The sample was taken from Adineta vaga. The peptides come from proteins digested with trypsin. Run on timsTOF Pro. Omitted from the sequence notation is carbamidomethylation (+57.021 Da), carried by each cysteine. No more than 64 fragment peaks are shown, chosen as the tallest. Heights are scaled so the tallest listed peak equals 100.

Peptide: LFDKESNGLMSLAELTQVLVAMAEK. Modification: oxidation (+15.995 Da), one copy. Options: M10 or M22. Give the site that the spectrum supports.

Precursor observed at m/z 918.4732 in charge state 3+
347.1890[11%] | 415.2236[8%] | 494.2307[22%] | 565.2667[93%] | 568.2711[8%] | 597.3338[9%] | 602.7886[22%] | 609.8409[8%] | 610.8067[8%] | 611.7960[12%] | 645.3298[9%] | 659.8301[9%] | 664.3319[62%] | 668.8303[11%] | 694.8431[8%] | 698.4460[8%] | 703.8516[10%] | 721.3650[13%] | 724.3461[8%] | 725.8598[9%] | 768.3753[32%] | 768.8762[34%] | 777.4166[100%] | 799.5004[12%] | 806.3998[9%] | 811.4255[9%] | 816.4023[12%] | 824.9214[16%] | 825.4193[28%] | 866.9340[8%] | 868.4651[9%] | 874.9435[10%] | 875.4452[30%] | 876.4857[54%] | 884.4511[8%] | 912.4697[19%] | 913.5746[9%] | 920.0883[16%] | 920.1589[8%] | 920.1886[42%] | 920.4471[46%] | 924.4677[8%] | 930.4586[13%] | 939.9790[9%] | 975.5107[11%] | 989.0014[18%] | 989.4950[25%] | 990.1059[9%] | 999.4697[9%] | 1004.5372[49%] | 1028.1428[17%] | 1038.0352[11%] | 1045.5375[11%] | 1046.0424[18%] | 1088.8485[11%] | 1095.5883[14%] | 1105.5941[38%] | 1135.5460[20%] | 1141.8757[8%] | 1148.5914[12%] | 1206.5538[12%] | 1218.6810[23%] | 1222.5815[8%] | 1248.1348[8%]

Modification site M22, peptide LFDKESNGLMSLAELTQVLVAM(+15.99)AEK. The ions y5 at 565.2667, y6 at 664.3319 and y7 at 777.4166 fit M22 and not M10.

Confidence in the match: high, 99%
Fragment annotation: 777.42 y7, 565.27 y5, 664.33 y6, 876.49 y8, 1004.54 y9, 1105.59 y10, 768.88 b14 2+ isotope, 768.38 b14 2+, 875.45 b16 2+, 825.42 b15 2+ isotope, 989.50 b18 2+ isotope, 1218.68 y11, 602.79 b11-H2O 2+, 494.23 y4, 1135.55 b10, 912.47 p-H2O 3+, 1046.04 b19 2+ isotope, 989.00 b18 2+, 824.92 b15 2+, 930.46 b17-H2O 2+, 611.80 b11 2+, 816.40 b7-H2O, 1045.54 b19 2+, 347.19 y3, 703.85 b13 2+, 659.83 b12-NH3 2+, 866.93 b16-NH3 2+, 1222.58 b11, 609.84 y11 2+, 568.27 b10 2+, 694.84 b13-H2O 2+